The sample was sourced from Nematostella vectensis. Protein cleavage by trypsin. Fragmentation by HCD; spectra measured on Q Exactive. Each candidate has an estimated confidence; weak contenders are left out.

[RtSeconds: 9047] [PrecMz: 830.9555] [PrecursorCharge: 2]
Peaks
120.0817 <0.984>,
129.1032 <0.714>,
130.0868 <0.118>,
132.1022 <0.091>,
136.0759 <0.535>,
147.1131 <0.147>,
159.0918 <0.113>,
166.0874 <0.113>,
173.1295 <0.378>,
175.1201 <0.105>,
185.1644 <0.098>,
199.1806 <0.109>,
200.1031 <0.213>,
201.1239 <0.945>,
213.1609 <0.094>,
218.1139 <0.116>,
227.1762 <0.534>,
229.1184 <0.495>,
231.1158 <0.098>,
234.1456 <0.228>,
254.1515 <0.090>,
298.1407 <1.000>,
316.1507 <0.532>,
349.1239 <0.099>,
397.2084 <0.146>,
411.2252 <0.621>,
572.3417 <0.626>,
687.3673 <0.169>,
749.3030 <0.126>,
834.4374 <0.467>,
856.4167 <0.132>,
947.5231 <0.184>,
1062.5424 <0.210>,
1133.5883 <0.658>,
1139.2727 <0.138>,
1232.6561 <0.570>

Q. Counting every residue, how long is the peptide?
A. It contains 16 residues.

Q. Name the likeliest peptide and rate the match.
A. DLSIVADLFDGPALSK
Confidence: 0.90

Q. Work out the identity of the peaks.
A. Imm-F = 120.0817; y1-18 = 129.1032; y1-17 = 130.0868; y1 = 147.1131; int. IV-28 = 185.1644; a2 = 201.1239; int. IV = 213.1609; b2 = 229.1184; y2 = 234.1456; b3-18 = 298.1407; b3 = 316.1507; b4-18 = 411.2252; y6 = 572.3417; y7 = 687.3673; y8 = 834.4374; y9 = 947.5231; y10 = 1062.5424; y11 = 1133.5883; y12 = 1232.6561

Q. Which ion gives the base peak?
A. m/z 298.1407: b3-18, the first 3 residues (DLS), charge 1+ after loss of water.

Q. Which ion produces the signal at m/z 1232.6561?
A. At m/z 1232.6561: y12, corresponding to the last 12 residues (VADLFDGPALSK), charge 1+.